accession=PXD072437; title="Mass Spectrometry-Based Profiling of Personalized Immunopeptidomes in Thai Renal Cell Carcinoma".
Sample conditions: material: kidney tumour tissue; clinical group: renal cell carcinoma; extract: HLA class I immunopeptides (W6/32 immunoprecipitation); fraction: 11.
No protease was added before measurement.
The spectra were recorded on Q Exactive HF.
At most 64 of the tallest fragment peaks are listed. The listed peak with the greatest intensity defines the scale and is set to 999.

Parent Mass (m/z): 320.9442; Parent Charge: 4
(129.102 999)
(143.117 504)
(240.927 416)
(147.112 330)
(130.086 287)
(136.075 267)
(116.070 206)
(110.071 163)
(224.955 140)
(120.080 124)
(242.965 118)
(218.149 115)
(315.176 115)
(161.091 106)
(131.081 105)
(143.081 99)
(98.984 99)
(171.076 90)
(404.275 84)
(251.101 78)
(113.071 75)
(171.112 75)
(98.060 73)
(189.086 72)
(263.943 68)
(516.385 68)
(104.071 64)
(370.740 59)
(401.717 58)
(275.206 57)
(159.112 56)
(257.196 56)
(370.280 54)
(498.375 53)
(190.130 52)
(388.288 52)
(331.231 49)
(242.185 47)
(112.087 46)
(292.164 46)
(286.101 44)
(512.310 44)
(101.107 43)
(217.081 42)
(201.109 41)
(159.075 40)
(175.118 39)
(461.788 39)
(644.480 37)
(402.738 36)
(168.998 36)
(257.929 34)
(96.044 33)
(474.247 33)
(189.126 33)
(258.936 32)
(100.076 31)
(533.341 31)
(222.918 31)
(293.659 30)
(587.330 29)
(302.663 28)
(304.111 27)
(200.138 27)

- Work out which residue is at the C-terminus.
  K (lysine).

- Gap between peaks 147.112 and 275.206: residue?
  The residue matching the gap of 128.094 is lysine (K), residue mass 128.095.

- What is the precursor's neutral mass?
  That works out to 1279.748 Da: (m/z − 1.00728) × 4.

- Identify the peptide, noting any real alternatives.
  AVSTDYKKLKK 99%

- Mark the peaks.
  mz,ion
129.102,y1-H2O
143.117,a2
147.112,y1
130.086,y1-NH3
136.075,Imm-Y
404.275,y6(2+)
171.112,b2
516.385,y4
275.206,y2
257.196,y2-H2O
370.280,y3-H2O
498.375,y4-H2O
388.288,y3
286.101,int STD-H2O
512.310,y8(2+)
101.107,Imm-K
461.788,y7(2+)
644.480,y5
533.341,int YKKL
304.111,int STD

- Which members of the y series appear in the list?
  y1, y2, y3, y4, y5, y6, y7 and y8.

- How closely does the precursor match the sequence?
  Since the calculated m/z is 320.9448, the error works out to -1.8 ppm.